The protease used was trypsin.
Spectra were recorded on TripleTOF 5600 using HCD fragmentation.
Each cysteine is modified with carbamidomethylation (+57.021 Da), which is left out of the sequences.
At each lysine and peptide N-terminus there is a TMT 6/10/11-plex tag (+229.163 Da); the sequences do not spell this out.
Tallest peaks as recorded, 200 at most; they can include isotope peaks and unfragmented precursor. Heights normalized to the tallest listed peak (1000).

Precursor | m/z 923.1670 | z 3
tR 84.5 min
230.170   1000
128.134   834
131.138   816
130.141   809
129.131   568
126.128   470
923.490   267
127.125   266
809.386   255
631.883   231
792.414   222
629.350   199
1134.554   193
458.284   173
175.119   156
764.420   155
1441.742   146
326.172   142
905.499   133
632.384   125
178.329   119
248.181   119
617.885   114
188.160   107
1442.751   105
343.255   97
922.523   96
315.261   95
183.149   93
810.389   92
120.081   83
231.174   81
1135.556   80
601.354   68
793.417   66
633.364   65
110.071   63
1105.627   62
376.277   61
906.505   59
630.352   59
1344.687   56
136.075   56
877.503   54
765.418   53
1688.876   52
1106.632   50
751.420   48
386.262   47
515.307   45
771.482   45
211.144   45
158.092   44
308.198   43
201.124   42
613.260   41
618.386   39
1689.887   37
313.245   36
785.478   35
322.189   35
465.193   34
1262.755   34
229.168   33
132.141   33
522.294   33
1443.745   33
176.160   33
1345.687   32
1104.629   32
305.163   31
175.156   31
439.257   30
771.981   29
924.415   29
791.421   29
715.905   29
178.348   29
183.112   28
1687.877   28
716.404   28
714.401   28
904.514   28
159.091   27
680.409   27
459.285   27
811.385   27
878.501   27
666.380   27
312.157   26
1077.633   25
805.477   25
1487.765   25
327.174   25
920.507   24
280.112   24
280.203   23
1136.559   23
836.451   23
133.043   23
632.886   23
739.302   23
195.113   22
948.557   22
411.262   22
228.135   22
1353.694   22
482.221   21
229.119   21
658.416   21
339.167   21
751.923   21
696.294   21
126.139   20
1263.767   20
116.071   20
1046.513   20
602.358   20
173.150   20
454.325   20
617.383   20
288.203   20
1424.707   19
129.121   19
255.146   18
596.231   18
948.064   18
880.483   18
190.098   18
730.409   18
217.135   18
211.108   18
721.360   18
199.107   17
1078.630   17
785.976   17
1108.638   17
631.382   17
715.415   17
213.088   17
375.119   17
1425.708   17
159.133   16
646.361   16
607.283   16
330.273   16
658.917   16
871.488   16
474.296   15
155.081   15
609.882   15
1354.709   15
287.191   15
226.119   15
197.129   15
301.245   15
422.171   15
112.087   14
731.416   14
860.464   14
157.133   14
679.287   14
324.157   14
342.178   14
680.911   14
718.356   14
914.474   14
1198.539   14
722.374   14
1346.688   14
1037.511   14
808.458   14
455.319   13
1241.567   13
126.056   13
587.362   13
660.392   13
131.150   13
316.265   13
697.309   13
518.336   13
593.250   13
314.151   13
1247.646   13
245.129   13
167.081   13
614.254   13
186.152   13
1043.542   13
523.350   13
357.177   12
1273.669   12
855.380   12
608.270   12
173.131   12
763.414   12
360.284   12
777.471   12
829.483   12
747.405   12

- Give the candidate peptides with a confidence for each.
  LDGNYLKPPIPLDLM(ox)MCFR
ID confidence: 0.98

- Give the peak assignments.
  112.09 imm R-17
120.08 imm F
126.13 reporter
127.13 reporter
128.13 reporter
129.13 reporter
130.14 reporter
131.14 reporter
131.15 reporter
132.14 reporter+i
133.04 imm C(cam)
136.08 imm Y
158.09 y1-17
175.12 y1
230.17 intact tag
231.17 intact tag+i
305.16 y2-17
308.20 internal-PPI
315.26 a1
316.27 a1+i
322.19 y2
326.17 internal-PLD
327.17 internal-PLD+i
343.26 b1
439.26 internal-IPLD
458.28 b2
459.29 b2+i
465.19 y3-17
482.22 y3
515.31 b3
518.34 internal-PPIPL
596.23 y4-17
601.35 a4
602.36 a4+i
613.26 y4
629.35 b4
630.35 b4+i
631.88 b7^2
632.38 b7^2+i
632.89 b7^2+2i
633.36 internal-PPIPLD
680.41 b8^2
680.91 b8^2+i
764.42 a5
765.42 a5+i
785.48 b10^2
785.98 b10^2+i
792.41 b5
793.42 b5+i
809.39 y6-64
810.39 y6-64+i
811.39 y6-64+2i
877.50 a6
878.50 a6+i
905.50 b6
906.51 b6+i
924.42 y7-64
948.06 b13^2
1134.55 y9-64
1135.56 y9-64+i
1136.56 y9-64+2i
1198.54 y9
1262.76 b7
1263.77 b7+i
1344.69 y11-64
1345.69 y11-64+i
1346.69 y11-64+2i
1441.74 y12-64
1442.75 y12-64+i
1443.75 y12-64+2i

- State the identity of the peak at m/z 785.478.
  m/z 785.478 is b10^2: the first 10 residues (LDGNYLKPPI), charge 2+.

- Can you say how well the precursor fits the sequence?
  We calculate m/z 923.1632, so the error is +4.2 ppm.

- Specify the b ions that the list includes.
  b1, b2, b3, b4, b5, b6, b7, b8, b10 and b13.